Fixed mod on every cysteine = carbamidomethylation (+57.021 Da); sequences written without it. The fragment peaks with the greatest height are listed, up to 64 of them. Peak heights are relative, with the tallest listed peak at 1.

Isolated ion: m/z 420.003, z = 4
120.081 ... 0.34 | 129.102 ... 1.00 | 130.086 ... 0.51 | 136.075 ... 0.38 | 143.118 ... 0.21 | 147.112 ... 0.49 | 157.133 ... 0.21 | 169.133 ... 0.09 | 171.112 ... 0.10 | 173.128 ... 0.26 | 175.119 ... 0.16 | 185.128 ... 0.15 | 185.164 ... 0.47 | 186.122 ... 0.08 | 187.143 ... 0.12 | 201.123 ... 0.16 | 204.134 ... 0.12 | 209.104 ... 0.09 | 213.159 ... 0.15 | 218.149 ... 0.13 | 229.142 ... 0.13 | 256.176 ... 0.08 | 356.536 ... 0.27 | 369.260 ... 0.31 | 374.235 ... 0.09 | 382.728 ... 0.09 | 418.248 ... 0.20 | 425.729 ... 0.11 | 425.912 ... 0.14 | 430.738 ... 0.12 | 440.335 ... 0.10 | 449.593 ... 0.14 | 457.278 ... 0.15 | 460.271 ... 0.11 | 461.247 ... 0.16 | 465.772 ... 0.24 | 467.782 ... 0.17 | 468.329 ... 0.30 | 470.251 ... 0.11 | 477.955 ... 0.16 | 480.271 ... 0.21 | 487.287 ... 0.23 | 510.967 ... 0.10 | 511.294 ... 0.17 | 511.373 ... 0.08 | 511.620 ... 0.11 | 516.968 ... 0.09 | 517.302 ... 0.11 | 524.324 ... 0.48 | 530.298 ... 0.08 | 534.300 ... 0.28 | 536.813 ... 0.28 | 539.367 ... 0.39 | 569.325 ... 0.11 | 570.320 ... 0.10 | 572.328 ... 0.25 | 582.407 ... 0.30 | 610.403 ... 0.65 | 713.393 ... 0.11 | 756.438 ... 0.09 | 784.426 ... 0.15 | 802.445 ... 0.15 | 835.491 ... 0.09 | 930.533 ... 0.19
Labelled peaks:
mz,ion
147.112,y1+
218.149,y2+
930.533,y9+
465.772,y9++
534.300,y10++
356.536,y10+++
256.176,b2+
369.260,b3+
468.329,b4+
539.367,b5+
610.403,b6+
374.235,b7++
425.912,b12+++
449.593,b13+++
487.287,b14+++
510.967,b15+++
129.102,y1-H2O+
130.086,y1-NH3+
201.123,y2-NH3+
120.081,b2-NH3++
440.335,a4+
511.373,a5+
582.407,a6+
Best candidate: RVLVAAHGN(+0.98)SLRALAK
Chance of being right: 0.80

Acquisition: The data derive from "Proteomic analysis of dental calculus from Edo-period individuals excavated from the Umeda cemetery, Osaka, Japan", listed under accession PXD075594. Sample conditions: organism: Homo sapiens; material: dental calculus (archaeological). Enzymatic digestion was performed using trypsin. Recorded with HCD fragmentation (instrument: Q Exactive Plus).